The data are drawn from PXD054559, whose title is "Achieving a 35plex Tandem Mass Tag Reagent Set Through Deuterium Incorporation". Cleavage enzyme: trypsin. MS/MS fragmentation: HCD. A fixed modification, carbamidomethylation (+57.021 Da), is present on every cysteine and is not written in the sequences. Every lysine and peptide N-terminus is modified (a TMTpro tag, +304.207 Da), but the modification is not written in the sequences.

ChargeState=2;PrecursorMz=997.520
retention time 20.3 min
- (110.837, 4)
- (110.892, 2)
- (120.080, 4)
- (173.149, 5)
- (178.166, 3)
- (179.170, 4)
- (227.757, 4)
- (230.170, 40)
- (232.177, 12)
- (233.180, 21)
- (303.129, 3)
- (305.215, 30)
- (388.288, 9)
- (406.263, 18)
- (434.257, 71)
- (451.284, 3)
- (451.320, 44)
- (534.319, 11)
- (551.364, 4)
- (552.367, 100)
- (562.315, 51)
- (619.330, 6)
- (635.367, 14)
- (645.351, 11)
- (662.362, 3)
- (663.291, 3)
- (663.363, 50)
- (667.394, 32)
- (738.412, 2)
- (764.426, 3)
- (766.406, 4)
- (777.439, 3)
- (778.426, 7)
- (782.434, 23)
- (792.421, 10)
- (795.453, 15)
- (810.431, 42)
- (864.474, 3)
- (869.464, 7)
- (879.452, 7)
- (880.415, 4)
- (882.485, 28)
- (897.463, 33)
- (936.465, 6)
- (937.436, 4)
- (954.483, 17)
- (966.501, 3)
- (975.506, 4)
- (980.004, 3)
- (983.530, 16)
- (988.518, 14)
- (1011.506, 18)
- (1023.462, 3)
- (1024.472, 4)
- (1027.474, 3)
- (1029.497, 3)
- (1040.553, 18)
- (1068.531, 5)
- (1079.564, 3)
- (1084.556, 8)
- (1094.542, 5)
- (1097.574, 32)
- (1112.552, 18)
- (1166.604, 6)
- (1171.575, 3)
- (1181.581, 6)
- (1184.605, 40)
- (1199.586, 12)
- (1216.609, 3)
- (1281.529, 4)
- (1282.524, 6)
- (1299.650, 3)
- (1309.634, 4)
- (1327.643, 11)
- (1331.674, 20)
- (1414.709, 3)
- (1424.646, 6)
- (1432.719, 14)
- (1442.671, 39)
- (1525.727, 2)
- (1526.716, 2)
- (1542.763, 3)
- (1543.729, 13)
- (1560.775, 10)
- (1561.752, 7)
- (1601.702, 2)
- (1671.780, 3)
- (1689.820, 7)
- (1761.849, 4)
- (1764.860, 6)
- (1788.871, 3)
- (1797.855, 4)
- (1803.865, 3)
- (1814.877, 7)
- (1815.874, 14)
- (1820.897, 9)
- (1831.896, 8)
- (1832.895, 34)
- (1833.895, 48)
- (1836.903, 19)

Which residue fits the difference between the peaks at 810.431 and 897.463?
Delta = 87.032; match: serine (S) (residue mass 87.032).

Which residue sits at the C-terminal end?
Lysine, K.

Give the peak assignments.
{"y1 +K": 451.32, "y2 +T": 552.37, "y3 +D": 667.39, "y4 +Q": 795.45, "y5 +S": 882.49, "y6 +T": 983.53, "y7 +G": 1040.55, "y8 +G": 1097.57, "y9 +S": 1184.61, "y10 +F": 1331.67, "y11 +T": 1432.72, "y12 +Q": 1560.78, "b1 +E": 434.26, "b2 +Q": 562.32, "b3 +T": 663.36, "b4 +F": 810.43, "b5 +S": 897.46, "b6 +G": 954.48, "b7 +G": 1011.51, "b8 +T": 1112.55, "b9 +S": 1199.59, "b10 +Q": 1327.64, "b11 +D": 1442.67, "b12 +T": 1543.73, "y4-H2O": 777.44, "y4-NH3": 778.43, "y5-H2O": 864.47, "y6-NH3": 966.50, "y8-H2O": 1079.56, "y9-H2O": 1166.60, "y11-H2O": 1414.71, "y12-H2O": 1542.76, "b3-H2O": 645.35, "b4-H2O": 792.42, "b5-H2O": 879.45, "b8-H2O": 1094.54, "b9-H2O": 1181.58, "b10-H2O": 1309.63, "a1": 406.26, "a2": 534.32, "a3": 635.37, "a4": 782.43, "a5": 869.46, "a8": 1084.56, "a10": 1299.65, "precursor-H2O 2+": 988.52, "internal SGGT": 303.13, "imm. F": 120.08, "whole tag": 305.22}

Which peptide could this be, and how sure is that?
EQTFSGGTSQDTK
Estimated confidence: 0.99
Also possible: none in contention

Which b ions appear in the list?
b1, b2, b3, b4, b5, b6, b7, b8, b9, b10, b11 and b12.